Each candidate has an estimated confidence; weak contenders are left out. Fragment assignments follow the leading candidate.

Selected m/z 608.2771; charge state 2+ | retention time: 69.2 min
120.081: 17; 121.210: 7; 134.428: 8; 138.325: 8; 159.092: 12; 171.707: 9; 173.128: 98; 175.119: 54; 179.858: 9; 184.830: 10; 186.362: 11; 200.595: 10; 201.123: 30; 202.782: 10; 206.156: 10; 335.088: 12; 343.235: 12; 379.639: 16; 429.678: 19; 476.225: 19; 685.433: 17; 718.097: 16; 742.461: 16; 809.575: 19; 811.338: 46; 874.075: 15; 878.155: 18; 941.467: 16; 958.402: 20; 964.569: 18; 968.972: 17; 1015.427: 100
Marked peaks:
ion	m/z
F immonium	120.081
W immonium	159.092
a2	173.128
y1	175.119
b2	201.123
y3	476.225
y6	811.338
y7	958.402
y8	1015.427
Peptide call: SLGFGYDWDR 99%
Modified residues: none
Formula: C56H74N14O17
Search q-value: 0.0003
Protein match: Leucine--tRNA ligase (leuS, A0A2K8UFT2)

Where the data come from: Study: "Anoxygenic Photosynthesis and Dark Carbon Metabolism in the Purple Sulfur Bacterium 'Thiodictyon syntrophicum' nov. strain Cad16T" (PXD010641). The sample originates from Candidatus Thiodictyon syntrophicum str. Cad16. Cell pellets lysed in sodium deoxycholate, sonicated, digested with iST kit; nanoLC C18 column, Q Exactive DDA, label-free quantification with MaxQuant. Sample details: strain: Cad16T; genome: GCA_002813775.1; material: cells from in situ dialysis bag culture; medium: autotrophic Pfennig's medium II; setting: Lake Cadagno chemocline, in situ. Protease used: trypsin. Fragmentation was carried out by HCD, with Q Exactive as the instrument.